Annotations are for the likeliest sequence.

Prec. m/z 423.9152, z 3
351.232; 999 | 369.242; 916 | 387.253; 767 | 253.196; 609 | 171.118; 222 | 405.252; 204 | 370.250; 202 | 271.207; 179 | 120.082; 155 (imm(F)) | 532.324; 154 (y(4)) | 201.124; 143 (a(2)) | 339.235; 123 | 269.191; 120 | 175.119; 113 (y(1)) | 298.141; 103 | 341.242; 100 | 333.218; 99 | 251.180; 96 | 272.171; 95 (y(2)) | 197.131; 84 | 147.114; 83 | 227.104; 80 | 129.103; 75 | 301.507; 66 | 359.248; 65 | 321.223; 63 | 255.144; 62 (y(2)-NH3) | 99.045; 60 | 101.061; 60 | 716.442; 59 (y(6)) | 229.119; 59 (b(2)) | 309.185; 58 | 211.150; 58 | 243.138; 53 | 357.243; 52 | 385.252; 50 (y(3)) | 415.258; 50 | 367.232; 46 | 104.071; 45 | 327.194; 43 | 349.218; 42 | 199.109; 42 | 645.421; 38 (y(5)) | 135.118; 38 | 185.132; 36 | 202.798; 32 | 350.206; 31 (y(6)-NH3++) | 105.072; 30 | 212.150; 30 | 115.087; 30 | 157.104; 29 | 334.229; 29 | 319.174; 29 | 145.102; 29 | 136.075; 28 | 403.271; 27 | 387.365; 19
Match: DIVPEALFLPR
Certainty: 0.90
Mods: none | Molecular formula: C60H96N14O16 | Bond coverage: 7 of 10 | Residues the ladder does not order: D1-I2, V3-E5

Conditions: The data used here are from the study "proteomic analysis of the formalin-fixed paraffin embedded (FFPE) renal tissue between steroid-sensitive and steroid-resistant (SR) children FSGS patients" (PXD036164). Biological source: Homo sapiens. Cleavage enzyme: trypsin. Measured on Q Exactive HF (HCD).